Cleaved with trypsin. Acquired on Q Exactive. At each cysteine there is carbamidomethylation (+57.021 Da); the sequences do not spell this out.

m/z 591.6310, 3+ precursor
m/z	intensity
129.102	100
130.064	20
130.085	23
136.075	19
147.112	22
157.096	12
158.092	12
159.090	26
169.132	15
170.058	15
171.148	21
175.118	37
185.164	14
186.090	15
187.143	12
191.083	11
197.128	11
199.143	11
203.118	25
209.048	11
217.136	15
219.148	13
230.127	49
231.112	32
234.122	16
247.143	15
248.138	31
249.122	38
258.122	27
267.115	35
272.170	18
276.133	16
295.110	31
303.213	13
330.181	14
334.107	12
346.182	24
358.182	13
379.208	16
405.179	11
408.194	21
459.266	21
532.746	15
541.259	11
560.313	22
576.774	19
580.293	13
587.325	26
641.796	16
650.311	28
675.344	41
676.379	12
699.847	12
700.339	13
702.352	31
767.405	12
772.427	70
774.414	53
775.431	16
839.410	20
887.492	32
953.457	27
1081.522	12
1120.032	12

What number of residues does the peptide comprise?
Its length is 15 residues.

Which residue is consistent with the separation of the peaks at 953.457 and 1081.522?
Subtraction gives 128.065, which matches the residue mass of glutamine (Q) (128.059).

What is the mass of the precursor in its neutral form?
1771.871 Da, the result of (m/z minus 1.00728) times 3.

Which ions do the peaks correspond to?
175.118 -> y1, 346.182 -> y3, 459.266 -> y4, 587.325 -> y5, 702.352 -> y6, 839.410 -> y7, 953.457 -> y8, 1081.522 -> y9, 541.259 -> y9^2, 576.774 -> y10^2, 650.311 -> y11^2, 699.847 -> y12^2, 276.133 -> b2, 158.092 -> y1-NH3, 532.746 -> y9-NH3^2, 641.796 -> y11-NH3^2, 258.122 -> b2-H2O, 675.344 -> b6-NH3, 248.138 -> a2

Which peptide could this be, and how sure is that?
QFVVFAQNHDQIGNR
Chance of being right: 99%
Not ruled out: nothing close

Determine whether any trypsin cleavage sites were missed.
No missed sites.

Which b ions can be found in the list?
b2.

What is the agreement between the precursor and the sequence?
The deviation from the calculated m/z of 591.6324 is -2.4 ppm.

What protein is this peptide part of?
Malto-oligosyltrehalose trehalohydrolase (treZ, A0A0K2GH32), residues 392 to 406.